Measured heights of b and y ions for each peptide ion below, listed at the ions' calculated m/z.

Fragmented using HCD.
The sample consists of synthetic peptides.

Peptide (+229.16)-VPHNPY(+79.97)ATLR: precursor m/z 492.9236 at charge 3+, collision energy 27
  (175.119 10) y1
  (282.179 54) b3++
  (288.203 3) y2
  (329.239 18) b1
  (339.200 100) b4++
  (387.727 2) b5++
  (389.251 3) y3
  (400.689 90) y6++
  (426.291 7) b2
  (457.710 32) y7++
  (460.288 7) y4
  (509.241 5) b6++
  (544.760 2) b7++
  (563.350 36) b3
  (574.766 3) y9++
  (595.284 2) b8++
  (677.393 20) b4
  (703.317 5) y5
  (800.370 69) y6
  (914.413 11) y7

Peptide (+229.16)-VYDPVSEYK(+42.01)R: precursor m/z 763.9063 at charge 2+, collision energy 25
  (175.119 10) y1
  (329.239 20) b1
  (492.302 7) b2
  (508.288 9) y3
  (607.329 100) b3
  (724.362 3) y5
  (803.450 5) b5
  (890.482 2) b6
  (920.484 100) y7
  (1019.525 8) b7
  (1035.510 5) y8
  (1182.588 4) b8
  (1198.574 15) y9
  (1352.694 5) b9

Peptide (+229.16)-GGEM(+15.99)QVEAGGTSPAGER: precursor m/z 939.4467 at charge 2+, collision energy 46
  (175.119 92) y1
  (287.192 31) b1
  (304.162 7) y2
  (344.213 41) b2
  (361.183 12) y3
  (416.201 6) y9++
  (432.220 6) y4
  (473.256 100) b3
  (529.273 59) y5
  (616.305 32) y6
  (620.291 9) b4
  (717.353 6) y7
  (748.350 11) b5
  (774.374 10) y8
  (796.354 1) y16++
  (831.396 16) y9
  (847.418 3) b6
  (902.433 40) y10
  (976.461 2) b7
  (1031.475 15) y11
  (1130.544 10) y12
  (1258.602 6) y13
  (1574.732 1) b15

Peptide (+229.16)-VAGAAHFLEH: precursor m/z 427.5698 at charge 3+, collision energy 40
  (156.077 100) y1
  (285.119 11) y2
  (329.239 29) b1
  (341.669 6) y5++
  (368.719 19) b6++
  (398.203 11) y3
  (400.276 25) b2
  (442.253 4) b7++
  (457.297 67) b3
  (528.334 84) b4
  (545.272 6) y4
  (563.316 4) b9++
  (599.371 79) b5

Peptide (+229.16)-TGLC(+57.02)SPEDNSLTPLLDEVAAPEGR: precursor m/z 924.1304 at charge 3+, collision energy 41
  (175.119 31) y1
  (181.095 3) y3++
  (232.140 53) y2
  (331.218 13) b1
  (388.239 20) b2
  (458.236 62) y4
  (501.323 48) b3
  (529.273 34) y5
  (600.310 42) y6
  (661.354 73) b4
  (699.378 35) y7
  (748.386 100) b5
  (828.421 52) y8
  (943.448 35) y9
  (974.481 28) b7
  (1056.532 28) y10
  (1089.508 44) b8
  (1169.616 7) y11
  (1203.551 18) b9
  (1266.669 63) y12
  (1290.583 14) b10
  (1367.717 8) y13
  (1403.667 6) b11
  (1504.715 4) b12

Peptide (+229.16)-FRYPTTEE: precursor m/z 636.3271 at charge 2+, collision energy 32
  (148.060 17) y1
  (277.103 7) y2
  (377.239 6) b1
  (378.151 9) y3
  (447.755 17) b5++
  (498.279 22) b6++
  (533.340 20) b2
  (562.801 100) b7++
  (576.251 21) y5
  (696.403 8) b3
  (739.314 8) y6
  (894.503 8) b5
  (1124.594 7) b7

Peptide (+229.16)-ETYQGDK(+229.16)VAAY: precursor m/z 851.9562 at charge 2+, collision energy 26
  (182.081 1) y1
  (359.213 14) b1
  (460.260 8) b2
  (623.324 8) b3
  (640.848 18) b7++
  (690.382 52) b8++
  (725.901 78) b9++
  (751.382 12) b4
  (761.419 100) b10++
  (780.482 47) y5
  (808.404 2) b5
  (895.509 2) y6
  (923.431 47) b6
  (952.530 14) y7
  (1080.589 8) y8
  (1243.652 7) y9
  (1280.689 1) b7
  (1344.700 14) y10

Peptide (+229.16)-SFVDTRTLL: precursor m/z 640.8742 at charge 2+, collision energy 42
  (132.102 3) y1
  (245.186 5) y2
  (317.202 24) b1
  (346.234 1) y3
  (464.271 29) b2
  (468.261 10) b6++
  (502.335 4) y4
  (518.785 3) b7++
  (563.339 24) b3
  (575.327 2) b8++
  (603.382 100) y5
  (678.366 83) b4
  (718.409 4) y6
  (779.414 7) b5
  (817.478 2) y7
  (964.546 4) y8